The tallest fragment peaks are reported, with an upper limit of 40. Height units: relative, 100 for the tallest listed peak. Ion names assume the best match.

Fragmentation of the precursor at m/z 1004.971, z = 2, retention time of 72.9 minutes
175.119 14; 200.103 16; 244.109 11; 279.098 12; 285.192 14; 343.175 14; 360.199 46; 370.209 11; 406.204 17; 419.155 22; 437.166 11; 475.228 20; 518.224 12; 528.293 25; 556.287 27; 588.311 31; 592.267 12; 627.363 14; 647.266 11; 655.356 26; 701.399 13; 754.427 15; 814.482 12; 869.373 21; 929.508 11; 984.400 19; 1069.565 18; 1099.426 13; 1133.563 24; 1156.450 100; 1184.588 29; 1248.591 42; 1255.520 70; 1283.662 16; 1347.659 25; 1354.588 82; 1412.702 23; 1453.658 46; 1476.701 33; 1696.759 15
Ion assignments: 175.12: y1+ +R; 406.20: y4+ +GSS; 592.27: y6+ +GE; 869.37: y8+ +NY; 984.40: y9+ +D; 1099.43: y10+ +D; 1156.45: y11+ +G; 1255.52: y12+ +V; 1354.59: y13+ +V; 1453.66: y14+ +V; 1696.76: y16+ +GW; 200.10: b3+ +AAG; 370.21: b5+ +LG; 556.29: b6+ +W; 655.36: b7+ +V; 754.43: b8+ +V; 518.22: y5-NH3+; 528.29: a6+; 627.36: a7+; 244.11: internal-GW; 343.18: internal-GWV
Candidate: AAGLGWVVVGDDNYGEGSSR (99%)
Monoisotopic mass: 2007.9286 Da | From protein: Aconitate hydratase (ACO, D7FQN5) | Protein positions: 657-676 | Organism: Ectocarpus siliculosus | Neutral mass: 2007.927 Da | Order not fixed by the main ion series: A1-G3, N13-Y14, G15-E16, G17-S19

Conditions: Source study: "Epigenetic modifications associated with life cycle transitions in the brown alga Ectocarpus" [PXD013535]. The sample analysed here came from Ectocarpus siliculosus. Sample conditions: strain: Ec32; material: histones from isolated nuclei; extract: acid-extracted histones, SDS-PAGE gel band, protease digest. Proteolytic enzyme: trypsin. The fragmentation method was HCD, and the measurements were made on Q Exactive HF-X.